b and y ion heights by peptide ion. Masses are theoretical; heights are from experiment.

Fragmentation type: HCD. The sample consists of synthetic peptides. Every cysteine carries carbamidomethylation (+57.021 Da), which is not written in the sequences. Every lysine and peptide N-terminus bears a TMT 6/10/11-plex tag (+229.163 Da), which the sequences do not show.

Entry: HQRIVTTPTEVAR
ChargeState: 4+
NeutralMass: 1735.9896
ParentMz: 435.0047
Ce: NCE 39
mz: [175.119, 184.118, 217.801, 246.156, 248.147, 255.496, 326.198, 336.687, 345.224, 367.229, 382.740, 388.235, 432.274, 474.267, 482.798, 495.288, 533.322, 575.315, 651.389, 672.367, 764.473]
intensity: [90, 6, 4, 54, 3, 4, 100, 6, 59, 22, 33, 2, 38, 58, 29, 10, 22, 46, 3, 12, 4]
label: ["y1", "b1^2", "b3^3", "y2", "b2^2", "b4^3", "b3^2", "y6^2", "y3", "b1", "b4^2", "b8^3", "b5^2", "y4", "b6^2", "b2", "b7^2", "y5", "b3", "y6", "b4"]

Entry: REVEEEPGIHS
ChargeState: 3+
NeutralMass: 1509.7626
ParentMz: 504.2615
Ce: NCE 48
mz: [193.639, 243.109, 258.161, 307.695, 356.193, 372.216, 386.271, 436.737, 501.259, 515.314, 549.785, 578.296, 614.382, 743.425, 872.468, 1001.510, 1098.563]
intensity: [11, 6, 21, 7, 5, 55, 10, 86, 100, 8, 73, 41, 4, 16, 24, 31, 4]
label: ["b1^2", "y2", "b2^2", "b3^2", "y3", "b4^2", "b1", "b5^2", "b6^2", "b2", "b7^2", "b8^2", "b3", "b4", "b5", "b6", "b7"]

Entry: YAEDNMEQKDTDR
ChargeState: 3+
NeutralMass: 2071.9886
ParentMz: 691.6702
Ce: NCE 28
mz: [175.119, 290.146, 391.194, 393.234, 432.243, 464.271, 496.272, 506.221, 560.793, 593.313, 626.314, 683.335, 708.340, 740.849, 784.395, 805.370, 822.383, 840.888, 841.908, 949.946, 953.424, 1082.466]
intensity: [63, 1, 63, 8, 2, 4, 22, 3, 2, 9, 3, 100, 49, 11, 7, 4, 6, 9, 57, 51, 2, 5]
label: ["y1", "y2", "y3", "b1", "y5^2", "b2", "y6^2", "y4", "y7^2", "b3", "y8^2", "y9^2", "b4", "y10^2", "b9^2", "y11^2", "b5", "y12^2", "b10^2", "b12^2", "b6", "b7"]

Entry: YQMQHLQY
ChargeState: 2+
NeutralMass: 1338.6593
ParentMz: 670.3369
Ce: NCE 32
mz: [182.081, 310.140, 393.234, 423.224, 459.229, 515.771, 521.292, 560.283, 579.800, 652.333, 780.391, 917.450, 1030.534]
intensity: [2, 5, 3, 1, 67, 20, 17, 3, 20, 21, 100, 31, 9]
label: ["y1", "y2", "b1", "y3", "b5^2", "b6^2", "b2", "y4", "b7^2", "b3", "b4", "b5", "b6"]

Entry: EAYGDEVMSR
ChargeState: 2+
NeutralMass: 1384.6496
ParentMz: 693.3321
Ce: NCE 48
mz: [175.119, 262.151, 359.213, 393.191, 430.250, 492.260, 593.313, 621.302, 650.335, 736.329, 765.362, 793.351, 894.404, 956.414, 993.473, 1027.451]
intensity: [80, 19, 81, 14, 55, 28, 21, 39, 17, 3, 100, 6, 34, 3, 3, 7]
label: ["y1", "y2", "b1", "y3", "b2", "y4", "b3", "y5", "b4", "y6", "b5", "y7", "b6", "y8", "b7", "y9"]

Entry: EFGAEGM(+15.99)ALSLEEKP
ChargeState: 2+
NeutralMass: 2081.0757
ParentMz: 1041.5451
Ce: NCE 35
mz: [359.213, 473.328, 506.281, 563.303, 602.371, 634.340, 731.414, 763.382, 820.404, 844.498, 931.530, 967.439, 984.013, 1038.476, 1044.614, 1115.651, 1151.560, 1238.592, 1609.762]
intensity: [100, 97, 45, 44, 51, 48, 37, 75, 34, 25, 42, 11, 32, 10, 23, 23, 13, 6, 6]
label: ["b1", "y2", "b2", "b3", "y3", "b4", "y4", "b5", "b6", "y5", "y6", "b7", "b14^2", "b8", "y7", "y8", "b9", "b10", "b13"]

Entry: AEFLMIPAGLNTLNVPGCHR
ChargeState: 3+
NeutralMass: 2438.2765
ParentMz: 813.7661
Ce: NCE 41
mz: [175.119, 301.207, 312.178, 313.645, 430.250, 472.209, 529.230, 577.318, 626.283, 690.402, 725.351, 821.443, 839.394, 934.527, 952.478, 1053.526, 1102.617, 1159.638, 1167.569, 1280.653, 1337.674, 1505.764]
intensity: [22, 8, 6, 3, 23, 2, 4, 53, 59, 100, 9, 91, 21, 38, 9, 6, 2, 3, 6, 2, 3, 3]
label: ["y1", "b1", "y2", "y5^2", "b2", "y3", "y4", "b3", "y5", "b4", "y6", "b5", "y7", "b6", "y8", "y9", "b8", "b9", "y10", "y11", "y12", "y14"]

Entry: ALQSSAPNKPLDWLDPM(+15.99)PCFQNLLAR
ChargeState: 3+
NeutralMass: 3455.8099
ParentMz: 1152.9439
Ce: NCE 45
mz: [175.119, 246.156, 301.207, 359.240, 414.291, 472.324, 542.350, 586.367, 629.382, 678.406, 714.426, 716.414, 726.932, 783.474, 787.451, 840.988, 861.494, 884.504, 934.028, 998.547, 1021.525, 1048.083, 1118.578, 1298.669]
intensity: [25, 5, 71, 7, 43, 9, 39, 7, 26, 17, 6, 39, 1, 3, 32, 24, 13, 1, 3, 10, 5, 4, 29, 100]
label: ["y1", "y2", "b1", "y3", "b2", "y4", "b3", "y5", "b4", "b9^2", "y6", "b5", "b10^2", "b11^2", "b6", "b12^2", "y7", "b7", "b13^2", "b8", "y8", "b15^2", "y9", "b19^2"]

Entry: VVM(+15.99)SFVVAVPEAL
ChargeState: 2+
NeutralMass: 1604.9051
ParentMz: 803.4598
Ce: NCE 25
mz: [203.139, 332.182, 429.234, 528.303, 575.342, 662.374, 809.443, 908.511, 1007.580, 1078.617, 1177.685]
intensity: [2, 2, 100, 4, 2, 1, 6, 17, 16, 29, 82]
label: ["y2", "y3", "y4", "y5", "b3", "b4", "b5", "b6", "b7", "b8", "b9"]